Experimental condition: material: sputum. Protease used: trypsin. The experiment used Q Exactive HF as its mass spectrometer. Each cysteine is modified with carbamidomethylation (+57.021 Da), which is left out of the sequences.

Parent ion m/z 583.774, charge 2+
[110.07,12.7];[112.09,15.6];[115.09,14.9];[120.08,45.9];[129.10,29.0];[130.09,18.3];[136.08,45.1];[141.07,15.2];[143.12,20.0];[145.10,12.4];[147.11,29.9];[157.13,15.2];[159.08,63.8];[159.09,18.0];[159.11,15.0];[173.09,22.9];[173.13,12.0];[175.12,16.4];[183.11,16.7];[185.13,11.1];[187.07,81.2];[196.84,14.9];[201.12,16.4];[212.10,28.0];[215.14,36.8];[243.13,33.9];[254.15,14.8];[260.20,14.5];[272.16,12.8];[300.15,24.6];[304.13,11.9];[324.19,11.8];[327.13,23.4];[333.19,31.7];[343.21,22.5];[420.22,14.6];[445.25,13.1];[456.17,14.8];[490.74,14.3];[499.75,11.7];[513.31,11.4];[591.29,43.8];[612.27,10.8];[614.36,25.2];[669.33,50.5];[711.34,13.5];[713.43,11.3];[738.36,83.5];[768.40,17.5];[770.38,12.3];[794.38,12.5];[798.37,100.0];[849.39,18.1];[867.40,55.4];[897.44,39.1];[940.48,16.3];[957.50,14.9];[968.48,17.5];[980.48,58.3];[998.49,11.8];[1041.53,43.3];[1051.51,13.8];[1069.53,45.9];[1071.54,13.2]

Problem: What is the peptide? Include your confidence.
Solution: DALEFGNSWK 99%

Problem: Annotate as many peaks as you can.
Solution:
120.08 F immonium
129.10 y1-H2O
130.09 y1-NH3
147.11 y1
159.08 a2
159.09 W immonium
187.07 b2
272.16 a3
300.15 b3
333.19 y2
420.22 y3
490.74 y8++
591.29 y5
738.36 y6
849.39 y7-H2O
867.40 y7
980.48 y8
1051.51 y9

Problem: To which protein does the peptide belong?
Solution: Mucin-5B (MUC5B, Q9HC84), residues 1047 to 1056.